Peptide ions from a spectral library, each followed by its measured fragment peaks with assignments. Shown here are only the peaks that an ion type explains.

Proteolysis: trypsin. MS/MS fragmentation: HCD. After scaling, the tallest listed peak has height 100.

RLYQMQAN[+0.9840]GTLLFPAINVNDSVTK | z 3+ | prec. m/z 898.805
120.08 = 41% <F immonium>
129.10 = 10% <y1-H2O+>
136.08 = 8% <Y immonium>
141.10 = 12% <internal PA-CO>
147.11 = 4% <y1+>
169.10 = 28% <internal PA>
248.16 = 8% <y2+>
256.09 = 8% <internal N[+0.9840]GT-H2O>
274.10 = 3% <internal N[+0.9840]GT>
282.18 = 9% <internal PAI>
316.17 = 4% <internal FPA>
396.23 = 9% <internal PAIN>
433.26 = 4% <b3+>
434.26 = 9% <y4+>
446.23 = 4% <b7++>
495.29 = 7% <internal PAINV>
532.26 = 4% <b9++>
549.29 = 4% <y5+>
561.32 = 13% <b4+>
573.77 = 12% <b10-H2O++>
579.31 = 29% <y11++>
582.78 = 10% <b10++>
630.31 = 6% <b11-H2O++>
652.85 = 7% <y12++>
663.33 = 17% <y6+>
692.36 = 10% <b5+>
762.40 = 14% <y7+>
820.41 = 22% <b6+>
859.42 = 4% <y8-NH3+>
863.46 = 4% <a7+>
876.44 = 32% <y8+>
891.45 = 20% <b7+>
989.53 = 22% <y9+>
1006.48 = 28% <b8+>
1060.56 = 18% <y10+>
1139.61 = 5% <y11-H2O+>
1140.59 = 6% <y11-NH3+>
1146.54 = 25% <b10-H2O+>
1157.62 = 100% <y11+>
1164.55 = 28% <b10+>
1249.63 = 13% <a11+>
1277.63 = 37% <b11+>
1304.69 = 18% <y12+>
1362.72 = 12% <a12+>
1390.72 = 29% <b12+>
1417.76 = 5% <y13+>
1509.80 = 16% <a13+>
1537.78 = 20% <b13+>
Est. probability: 0.99